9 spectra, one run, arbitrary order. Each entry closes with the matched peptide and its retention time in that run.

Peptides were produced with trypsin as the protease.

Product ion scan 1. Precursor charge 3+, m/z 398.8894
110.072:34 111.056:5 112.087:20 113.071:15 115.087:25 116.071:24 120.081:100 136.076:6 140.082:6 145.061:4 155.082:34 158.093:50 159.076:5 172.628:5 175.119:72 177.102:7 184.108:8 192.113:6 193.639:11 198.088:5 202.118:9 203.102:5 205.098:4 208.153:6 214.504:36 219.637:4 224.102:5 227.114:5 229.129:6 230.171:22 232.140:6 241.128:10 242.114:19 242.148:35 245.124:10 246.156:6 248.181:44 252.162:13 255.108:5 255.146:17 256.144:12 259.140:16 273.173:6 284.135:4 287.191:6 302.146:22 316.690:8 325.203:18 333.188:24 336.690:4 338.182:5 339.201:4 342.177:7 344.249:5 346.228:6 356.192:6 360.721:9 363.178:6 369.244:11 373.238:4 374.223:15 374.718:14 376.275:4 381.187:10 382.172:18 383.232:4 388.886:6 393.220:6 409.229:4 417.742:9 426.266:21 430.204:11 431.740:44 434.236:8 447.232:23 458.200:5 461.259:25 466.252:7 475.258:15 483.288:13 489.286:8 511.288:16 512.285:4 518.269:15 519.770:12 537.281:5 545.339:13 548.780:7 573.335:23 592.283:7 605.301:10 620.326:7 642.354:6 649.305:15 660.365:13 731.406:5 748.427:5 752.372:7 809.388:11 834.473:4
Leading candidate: [TMT6plex]-RGFSANSAR
Assignment confidence: secure
Peak labels: y1 = 175.12; y2 = 246.16; y3 = 333.19; y4 = 447.23; y5 = 518.27; y6 = 605.30; y7 = 752.37; y8 = 809.39; b1 2+ = 193.64; b4 2+ = 339.20; b5 = 748.43; b5 2+ = 374.72; b6 2+ = 431.74; b7 2+ = 475.26; y1-NH3 = 158.09; y2-NH3 = 229.13; y4-NH3 = 430.20; b2-NH3 = 426.27; b3-NH3 = 573.34; b4-NH3 = 660.37; b5-NH3 = 731.41; b7-H2O 2+ = 466.25; imm R-NH3 = 112.09; imm F = 120.08; whole tag = 230.17
RT (min): 23.4

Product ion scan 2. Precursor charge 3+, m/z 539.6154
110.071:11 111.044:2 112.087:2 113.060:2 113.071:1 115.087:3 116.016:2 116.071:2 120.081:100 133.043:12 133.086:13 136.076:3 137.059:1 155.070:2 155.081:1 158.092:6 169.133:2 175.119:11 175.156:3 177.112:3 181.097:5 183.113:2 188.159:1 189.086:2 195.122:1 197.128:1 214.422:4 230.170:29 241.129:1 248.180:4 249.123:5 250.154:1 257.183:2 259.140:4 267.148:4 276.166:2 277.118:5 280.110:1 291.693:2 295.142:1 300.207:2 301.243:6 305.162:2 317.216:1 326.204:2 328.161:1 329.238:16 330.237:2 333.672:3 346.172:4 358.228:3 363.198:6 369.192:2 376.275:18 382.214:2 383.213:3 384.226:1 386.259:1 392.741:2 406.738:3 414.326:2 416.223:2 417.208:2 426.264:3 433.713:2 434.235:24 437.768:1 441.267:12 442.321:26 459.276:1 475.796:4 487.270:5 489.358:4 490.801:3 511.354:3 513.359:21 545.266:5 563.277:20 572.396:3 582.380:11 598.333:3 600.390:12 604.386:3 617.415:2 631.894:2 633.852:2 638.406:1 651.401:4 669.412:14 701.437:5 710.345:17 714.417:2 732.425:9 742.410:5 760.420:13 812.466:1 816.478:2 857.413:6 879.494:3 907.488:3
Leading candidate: [TMT6plex]-VIASC[Carbamidomethyl]FFEASTR
Assignment confidence: secure
Peak labels: y1 = 175.12; y2 = 276.17; y3 = 363.20; y4 = 434.24; y5 = 563.28; y6 = 710.35; y7 = 857.41; b1 = 329.24; b2 = 442.32; b3 = 513.36; b4 = 600.39; b5 = 760.42; b6 = 907.49; y1-NH3 = 158.09; y2-NH3 = 259.14; y3-NH3 = 346.17; y4-H2O = 416.22; y4-NH3 = 417.21; y5-H2O = 545.27; b4-H2O = 582.38; b5-H2O = 742.41; a1 = 301.24; a2 = 414.33; a4 = 572.40; a5 = 732.43; a6 = 879.49; ST internal = 189.09; FE-CO internal = 249.12; FF-CO internal = 267.15; FE internal = 277.12; FF internal = 295.14; imm R-NH3 = 112.09; imm F = 120.08; imm C(cam) = 133.04; whole tag = 230.17
RT (min): 59.3

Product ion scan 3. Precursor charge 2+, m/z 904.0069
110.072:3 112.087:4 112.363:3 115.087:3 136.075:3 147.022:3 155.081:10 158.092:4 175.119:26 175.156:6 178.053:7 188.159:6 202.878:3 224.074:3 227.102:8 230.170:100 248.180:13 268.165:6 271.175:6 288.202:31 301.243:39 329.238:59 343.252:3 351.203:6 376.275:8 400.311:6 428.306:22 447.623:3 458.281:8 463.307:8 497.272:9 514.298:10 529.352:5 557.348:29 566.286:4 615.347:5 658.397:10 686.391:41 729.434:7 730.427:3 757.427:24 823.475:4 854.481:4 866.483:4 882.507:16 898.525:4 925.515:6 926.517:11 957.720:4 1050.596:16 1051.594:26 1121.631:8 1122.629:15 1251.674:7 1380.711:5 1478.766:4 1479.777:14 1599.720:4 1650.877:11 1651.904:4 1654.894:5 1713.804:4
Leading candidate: [TMT6plex]-VVEEAPAPGITPELR
Assignment confidence: probable
Peak labels: y1 = 175.12; y2 = 288.20; y4 = 514.30; y5 = 615.35; y8 = 882.51; y10 = 1050.60; y11 = 1121.63; b1 = 329.24; b2 = 428.31; b3 = 557.35; b4 = 686.39; b5 = 757.43; b6 = 854.48; b7 = 925.52; y1-NH3 = 158.09; y2-NH3 = 271.18; y4-NH3 = 497.27; a1 = 301.24; a2 = 400.31; a3 = 529.35; a4 = 658.40; a5 = 729.43; PG internal = 155.08; PE internal = 227.10; PGI internal = 268.17; imm R-NH3 = 112.09; whole tag = 230.17
RT (min): 49.4

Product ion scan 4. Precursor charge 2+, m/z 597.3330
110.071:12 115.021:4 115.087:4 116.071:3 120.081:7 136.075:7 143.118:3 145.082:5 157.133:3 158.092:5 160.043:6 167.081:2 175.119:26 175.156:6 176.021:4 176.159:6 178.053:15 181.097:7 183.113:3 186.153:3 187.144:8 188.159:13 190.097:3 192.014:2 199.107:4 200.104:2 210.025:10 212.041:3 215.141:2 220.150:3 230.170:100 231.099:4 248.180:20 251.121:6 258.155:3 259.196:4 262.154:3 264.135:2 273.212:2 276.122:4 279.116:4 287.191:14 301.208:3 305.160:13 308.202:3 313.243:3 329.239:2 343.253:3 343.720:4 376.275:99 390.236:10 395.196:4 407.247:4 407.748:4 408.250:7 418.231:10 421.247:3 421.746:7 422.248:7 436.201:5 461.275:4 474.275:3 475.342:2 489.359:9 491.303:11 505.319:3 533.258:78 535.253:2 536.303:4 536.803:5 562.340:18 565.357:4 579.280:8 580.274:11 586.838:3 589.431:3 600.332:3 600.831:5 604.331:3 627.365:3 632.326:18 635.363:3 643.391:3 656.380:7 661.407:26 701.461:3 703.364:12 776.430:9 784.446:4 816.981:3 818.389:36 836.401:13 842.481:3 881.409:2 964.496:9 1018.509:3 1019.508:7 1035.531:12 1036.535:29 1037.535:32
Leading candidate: [TMT6plex]-GMDVADK[TMT6plex]
Assignment confidence: secure
Peak labels: y1 = 376.28; y2 = 491.30; y3 = 562.34; y4 = 661.41; y5 = 776.43; b1 = 287.19; b2 = 418.23; b3 = 533.26; b4 = 632.33; b5 = 703.36; b6 = 818.39; y2-NH3 = 474.28; y4-H2O = 643.39; a1 = 259.20; a2 = 390.24; a4 = 604.33; whole tag = 230.17
RT (min): 37.2

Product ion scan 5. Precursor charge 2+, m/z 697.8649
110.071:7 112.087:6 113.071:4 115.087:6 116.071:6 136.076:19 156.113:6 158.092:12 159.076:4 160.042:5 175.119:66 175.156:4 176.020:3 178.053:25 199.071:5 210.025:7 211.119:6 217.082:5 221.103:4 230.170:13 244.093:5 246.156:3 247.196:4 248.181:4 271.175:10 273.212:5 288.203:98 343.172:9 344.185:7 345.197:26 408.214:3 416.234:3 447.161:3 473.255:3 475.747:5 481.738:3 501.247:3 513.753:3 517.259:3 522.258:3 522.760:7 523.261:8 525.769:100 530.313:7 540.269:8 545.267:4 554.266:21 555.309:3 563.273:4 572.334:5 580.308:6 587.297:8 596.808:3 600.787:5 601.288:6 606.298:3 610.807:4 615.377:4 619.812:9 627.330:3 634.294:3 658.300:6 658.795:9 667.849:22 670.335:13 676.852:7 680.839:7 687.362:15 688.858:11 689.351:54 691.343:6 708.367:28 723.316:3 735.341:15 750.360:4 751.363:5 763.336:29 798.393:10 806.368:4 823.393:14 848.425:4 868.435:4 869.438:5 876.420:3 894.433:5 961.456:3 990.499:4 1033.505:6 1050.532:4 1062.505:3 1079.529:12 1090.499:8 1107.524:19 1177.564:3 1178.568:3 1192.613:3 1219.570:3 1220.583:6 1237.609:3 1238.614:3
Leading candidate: [TMT6plex]-DARDQYEIR
Assignment confidence: secure
Peak labels: y1 = 175.12; y2 = 288.20; y4 = 580.31; y5 = 708.37; y6 = 823.39; y8 = 1050.53; y8 2+ = 525.77; b1 = 345.20; b2 = 416.23; b3 = 572.33; b4 = 687.36; b4 2+ = 344.19; b5 2+ = 408.21; b7 = 1107.52; b7 2+ = 554.27; b8 2+ = 610.81; y1-NH3 = 158.09; y2-NH3 = 271.18; y5-NH3 = 691.34; y6-NH3 = 806.37; y7-NH3 2+ = 481.74; y8-NH3 = 1033.51; y8-NH3 2+ = 517.26; b3-NH3 = 555.31; b4-NH3 = 670.34; b5-NH3 = 798.39; b6-NH3 = 961.46; b7-NH3 = 1090.50; a7 = 1079.53; prec-H2O 2+ = 688.86; prec-NH3 2+ = 689.35; DQ internal = 244.09; ARD internal = 343.17; imm R-NH3 = 112.09; imm Y = 136.08; whole tag = 230.17
RT (min): 29.6

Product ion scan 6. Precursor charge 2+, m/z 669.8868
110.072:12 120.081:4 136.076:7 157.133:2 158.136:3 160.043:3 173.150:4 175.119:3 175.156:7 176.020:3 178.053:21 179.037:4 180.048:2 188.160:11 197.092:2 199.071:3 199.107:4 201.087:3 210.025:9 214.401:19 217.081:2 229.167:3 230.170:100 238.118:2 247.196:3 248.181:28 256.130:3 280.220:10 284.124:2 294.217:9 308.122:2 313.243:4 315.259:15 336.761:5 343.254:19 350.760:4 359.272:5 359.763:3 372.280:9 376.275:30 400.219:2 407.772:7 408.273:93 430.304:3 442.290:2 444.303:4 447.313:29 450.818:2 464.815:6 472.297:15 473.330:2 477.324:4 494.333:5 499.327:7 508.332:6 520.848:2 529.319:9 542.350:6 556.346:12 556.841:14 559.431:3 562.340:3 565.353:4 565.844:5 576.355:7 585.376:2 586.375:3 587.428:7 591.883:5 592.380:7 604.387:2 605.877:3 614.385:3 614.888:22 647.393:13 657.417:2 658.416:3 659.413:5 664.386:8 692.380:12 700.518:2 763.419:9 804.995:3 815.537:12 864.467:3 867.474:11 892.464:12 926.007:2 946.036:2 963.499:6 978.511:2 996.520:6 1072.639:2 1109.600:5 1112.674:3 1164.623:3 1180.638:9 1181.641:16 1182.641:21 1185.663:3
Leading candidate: [TMT6plex]-LEGYAEAK[TMT6plex]
Assignment confidence: secure
Peak labels: y1 = 376.28; y2 = 447.31; y3 = 576.36; y4 = 647.39; y6 = 867.47; y7 = 996.52; b1 = 343.25; b2 = 472.30; b3 = 529.32; b4 = 692.38; b5 = 763.42; b6 = 892.46; b7 = 963.50; y7-H2O = 978.51; a1 = 315.26; a2 = 444.30; a4 = 664.39; a6 = 864.47; imm Y = 136.08; whole tag = 230.17
RT (min): 42.7

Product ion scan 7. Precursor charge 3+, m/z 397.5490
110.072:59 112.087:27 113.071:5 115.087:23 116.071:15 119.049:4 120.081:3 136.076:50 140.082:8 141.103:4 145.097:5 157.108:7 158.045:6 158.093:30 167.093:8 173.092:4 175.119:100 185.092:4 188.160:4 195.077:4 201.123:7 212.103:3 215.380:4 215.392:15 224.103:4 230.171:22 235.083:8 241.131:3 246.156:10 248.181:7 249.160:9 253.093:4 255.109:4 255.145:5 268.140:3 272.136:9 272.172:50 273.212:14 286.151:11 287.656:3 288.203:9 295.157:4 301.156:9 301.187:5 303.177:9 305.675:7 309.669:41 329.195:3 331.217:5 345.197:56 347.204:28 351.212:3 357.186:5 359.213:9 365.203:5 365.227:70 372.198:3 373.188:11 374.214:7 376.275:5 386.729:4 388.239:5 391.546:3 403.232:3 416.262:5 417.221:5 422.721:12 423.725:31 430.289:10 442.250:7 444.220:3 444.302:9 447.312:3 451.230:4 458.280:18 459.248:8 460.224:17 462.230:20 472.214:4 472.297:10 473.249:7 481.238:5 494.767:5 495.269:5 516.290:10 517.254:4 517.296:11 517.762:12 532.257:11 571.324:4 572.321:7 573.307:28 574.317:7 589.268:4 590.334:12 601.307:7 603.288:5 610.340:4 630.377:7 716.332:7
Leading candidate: [TMT6plex]-DLDRDTAR
Assignment confidence: secure
Peak labels: y1 = 175.12; y2 = 246.16; y3 = 347.20; y4 = 462.23; y5 2+ = 309.67; y7 2+ = 423.73; b1 = 345.20; b2 = 458.28; b3 = 573.31; b5 2+ = 422.72; b6 2+ = 473.25; y1-H2O = 157.11; y1-NH3 = 158.09; y3-H2O = 329.20; y4-H2O = 444.22; y5-NH3 = 601.31; y5-NH3 2+ = 301.16; y6-NH3 = 716.33; a2 = 430.29; prec-H2O 3+ = 391.55; imm R-NH3 = 112.09; whole tag = 230.17
RT (min): 23.5

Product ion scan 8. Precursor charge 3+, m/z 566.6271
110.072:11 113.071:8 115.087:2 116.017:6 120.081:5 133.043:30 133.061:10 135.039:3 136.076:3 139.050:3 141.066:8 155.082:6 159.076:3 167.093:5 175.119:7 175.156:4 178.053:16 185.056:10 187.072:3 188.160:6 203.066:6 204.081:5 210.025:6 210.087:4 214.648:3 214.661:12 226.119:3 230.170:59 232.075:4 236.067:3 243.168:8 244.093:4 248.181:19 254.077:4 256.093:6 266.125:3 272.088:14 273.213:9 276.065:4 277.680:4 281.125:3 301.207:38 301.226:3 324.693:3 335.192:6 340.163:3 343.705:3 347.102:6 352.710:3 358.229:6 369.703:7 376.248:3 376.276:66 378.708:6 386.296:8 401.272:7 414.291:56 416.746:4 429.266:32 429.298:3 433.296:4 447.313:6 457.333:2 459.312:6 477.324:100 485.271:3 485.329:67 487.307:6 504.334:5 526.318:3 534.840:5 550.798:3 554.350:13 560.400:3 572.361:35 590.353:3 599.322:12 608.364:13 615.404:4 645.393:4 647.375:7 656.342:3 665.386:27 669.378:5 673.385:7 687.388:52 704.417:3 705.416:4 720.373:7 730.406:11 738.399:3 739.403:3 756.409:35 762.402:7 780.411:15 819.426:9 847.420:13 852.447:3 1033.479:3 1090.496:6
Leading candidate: [TMT6plex]-AIASDC[Carbamidomethyl]ADGMTK[TMT6plex]
Assignment confidence: secure
Peak labels: y1 = 376.28; y2 = 477.32; y3 = 608.36; y4 = 665.39; y5 = 780.41; b1 = 301.21; b2 = 414.29; b3 = 485.33; b4 = 572.36; b5 = 687.39; b6 = 847.42; b8 = 1033.48; b9 = 1090.50; y2-H2O = 459.31; y3-H2O = 590.35; y4-H2O = 647.38; y5-H2O = 762.40; b4-H2O = 554.35; b5-H2O = 669.38; a1 = 273.21; a2 = 386.30; a3 = 457.33; a6 = 819.43; AS-H2O internal = 141.07; AS internal = 159.08; SD-H2O internal = 185.06; AD internal = 187.07; SD internal = 203.07; C[Carbamidomethyl]A-CO internal = 204.08; C[Carbamidomethyl]A internal = 232.08; ADG internal = 244.09; DC[Carbamidomethyl] internal = 276.07; DC[Carbamidomethyl]A internal = 347.10; imm C(cam) = 133.04; whole tag = 230.17
Probable co-eluting peptide: [TMT6plex]-AGAPFGPGANPMHGRDQK[TMT6plex] (4+, m/z 567.30): b2 = 358.23; b3 = 429.27; y2 = 504.33; b4 = 526.32; b5 = 673.39; b6 = 730.41
RT (min): 38.9

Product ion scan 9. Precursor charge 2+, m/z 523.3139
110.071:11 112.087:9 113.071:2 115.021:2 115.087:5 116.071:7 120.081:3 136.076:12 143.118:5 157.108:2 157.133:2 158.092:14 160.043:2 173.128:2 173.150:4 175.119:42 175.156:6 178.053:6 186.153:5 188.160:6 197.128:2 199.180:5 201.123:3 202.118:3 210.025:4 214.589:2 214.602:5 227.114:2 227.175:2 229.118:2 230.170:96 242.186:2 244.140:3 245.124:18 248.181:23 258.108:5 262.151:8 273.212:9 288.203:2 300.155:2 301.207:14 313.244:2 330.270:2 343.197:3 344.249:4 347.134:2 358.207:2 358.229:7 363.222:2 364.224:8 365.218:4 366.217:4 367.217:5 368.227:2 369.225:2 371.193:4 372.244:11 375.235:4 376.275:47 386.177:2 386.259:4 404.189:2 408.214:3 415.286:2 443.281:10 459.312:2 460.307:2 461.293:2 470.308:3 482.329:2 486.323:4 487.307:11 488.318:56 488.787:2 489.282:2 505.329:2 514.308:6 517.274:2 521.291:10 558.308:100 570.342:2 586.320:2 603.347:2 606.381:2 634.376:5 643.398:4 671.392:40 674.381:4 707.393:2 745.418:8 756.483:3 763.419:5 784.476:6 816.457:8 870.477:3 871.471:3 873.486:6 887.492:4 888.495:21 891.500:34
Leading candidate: [TMT6plex]-AAADLISR
Assignment confidence: secure
Peak labels: y1 = 175.12; y2 = 262.15; y3 = 375.24; y4 = 488.32; y5 = 603.35; y6 = 674.38; y7 = 745.42; b1 = 301.21; b2 = 372.24; b3 = 443.28; b4 = 558.31; b5 = 671.39; b6 = 784.48; y1-H2O = 157.11; y1-NH3 = 158.09; y2-H2O = 244.14; y2-NH3 = 245.12; y3-NH3 = 358.21; y4-H2O = 470.31; y5-NH3 = 586.32; a1 = 273.21; a2 = 344.25; a3 = 415.29; a5 = 643.40; a6 = 756.48; prec-H2O 2+ = 514.31; IS-CO internal = 173.13; LI-CO internal = 199.18; IS internal = 201.12; LI internal = 227.18; DL internal = 229.12; AAD internal = 258.11; ADL internal = 300.16; AADL internal = 371.19; imm R-NH3 = 112.09; whole tag = 230.17
RT (min): 39.3